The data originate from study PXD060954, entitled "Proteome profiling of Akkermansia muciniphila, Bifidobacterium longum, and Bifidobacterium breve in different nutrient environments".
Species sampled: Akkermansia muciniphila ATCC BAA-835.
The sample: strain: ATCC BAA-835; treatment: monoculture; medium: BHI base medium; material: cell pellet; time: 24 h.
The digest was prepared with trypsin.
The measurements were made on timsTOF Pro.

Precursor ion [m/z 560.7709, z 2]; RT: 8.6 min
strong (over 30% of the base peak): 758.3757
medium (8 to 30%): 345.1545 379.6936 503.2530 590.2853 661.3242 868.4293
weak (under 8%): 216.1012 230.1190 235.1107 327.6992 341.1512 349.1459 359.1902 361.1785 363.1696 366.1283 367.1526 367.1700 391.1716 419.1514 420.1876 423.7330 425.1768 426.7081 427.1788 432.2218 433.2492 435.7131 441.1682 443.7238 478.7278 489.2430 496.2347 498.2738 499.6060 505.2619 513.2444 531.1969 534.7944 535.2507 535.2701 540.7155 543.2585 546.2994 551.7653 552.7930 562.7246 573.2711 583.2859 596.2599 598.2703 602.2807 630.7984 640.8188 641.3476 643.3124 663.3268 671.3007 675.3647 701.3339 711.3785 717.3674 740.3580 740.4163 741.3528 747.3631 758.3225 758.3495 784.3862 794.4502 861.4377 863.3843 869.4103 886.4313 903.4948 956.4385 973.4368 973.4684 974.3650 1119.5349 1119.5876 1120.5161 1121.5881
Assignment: FSQPASAAADR
Probability correct: 0.99
Mods: none | Calculated monoisotopic mass: 1119.5309 Da | Species: Akkermansia muciniphila | Order not fixed by the main ion series: A9-R11
Marked peaks: 235.1107 is b2+, 345.1545 is b3-H2O+, 361.1785 is y3+, 363.1696 is b3+, 379.6936 is y8++, 432.2218 is y4+, 443.7238 is y9++, 478.7278 is y10-NH3++, 503.2530 is y5+, 513.2444 is b5-H2O+, 551.7653 is parent-H2O++, 573.2711 is y6-NH3+, 590.2853 is y6+, 643.3124 is y7-H2O+, 661.3242 is y7+, 740.3580 is y8-H2O+, 741.3528 is y8-NH3+, 758.3757 is y8+, 868.4293 is y9-H2O+, 869.4103 is y9-NH3+, 886.4313 is y9+, 956.4385 is y10-NH3+, 973.4684 is y10+